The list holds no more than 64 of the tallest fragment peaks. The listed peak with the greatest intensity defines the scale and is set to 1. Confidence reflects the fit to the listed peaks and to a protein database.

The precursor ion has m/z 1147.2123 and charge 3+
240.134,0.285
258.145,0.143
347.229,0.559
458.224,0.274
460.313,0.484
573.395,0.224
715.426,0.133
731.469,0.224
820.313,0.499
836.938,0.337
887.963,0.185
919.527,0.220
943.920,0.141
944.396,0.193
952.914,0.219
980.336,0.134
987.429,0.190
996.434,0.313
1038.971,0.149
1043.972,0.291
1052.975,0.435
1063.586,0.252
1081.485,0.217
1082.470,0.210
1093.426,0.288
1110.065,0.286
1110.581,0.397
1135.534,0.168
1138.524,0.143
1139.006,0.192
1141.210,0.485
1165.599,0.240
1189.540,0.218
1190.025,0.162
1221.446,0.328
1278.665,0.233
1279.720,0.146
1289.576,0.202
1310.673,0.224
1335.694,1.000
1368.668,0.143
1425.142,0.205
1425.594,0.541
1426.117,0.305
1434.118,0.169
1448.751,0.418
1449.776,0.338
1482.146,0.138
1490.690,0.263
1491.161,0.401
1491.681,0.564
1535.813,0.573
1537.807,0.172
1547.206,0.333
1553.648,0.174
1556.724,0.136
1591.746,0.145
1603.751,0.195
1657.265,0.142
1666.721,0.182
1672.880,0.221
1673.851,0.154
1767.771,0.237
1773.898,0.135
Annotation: 347.229 is y3 +ISK | 460.313 is y4 +L | 573.395 is y5 +L | 731.469 is y7 +GT | 919.527 is y9 +GM | 1063.586 is y11 +GS | 1278.665 is y14 +GGT | 1335.694 is y15 +G | 1535.813 is y17 +SL | 1672.880 is y18 +H | 836.938 is y18^2 | 1773.898 is y19 +T | 1110.065 is y23^2 | 1310.673 is y26^2 +C(+57.02)IQ | 1591.746 is y31^2 | 258.145 is b2 +KE | 458.224 is b4 +AE | 820.313 is b7 +SC(+57.02)D | 980.336 is b8 +C(+57.02) | 1093.426 is b9 +I | 1425.594 is b12 +QGF | 1553.648 is b13 +Q | 1666.721 is b14 +L | 1767.771 is b15 +T | 952.914 is b16^2 +H | 996.434 is b17^2 +S | 1052.975 is b18^2 +L | 1081.485 is b19^2 +G | 1138.524 is b21^2 +GG | 1289.576 is b25^2 | 1434.118 is b28^2 +MGT | 1490.690 is b29^2 +L | 1547.206 is b30^2 +L | 1603.751 is b31^2 +I | 1165.599 is y24-17^2 | 240.134 is b2-18 | 943.920 is b16-18^2 | 944.396 is b16-17^2 | 987.429 is b17-18^2 | 1043.972 is b18-18^2 | 1425.142 is b28-18^2 | 1482.146 is b29-17^2 | 1141.210 is parent-18^3
Candidate: KEAESC(+57.02)DC(+57.02)IQGFQLTHSLGGGTGSGMGTLLISK
How sure: uncertain
Could also be: KEAESC(+57.02)DC(+57.02)LQGFQLTHSLGGGTGSGMGTLLISK (uncertain)
Precursor neutral mass: 3438.615 Da

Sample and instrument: The sample was prepared from Nematostella vectensis. The digestion used trypsin. Data were collected with HCD fragmentation on Q Exactive.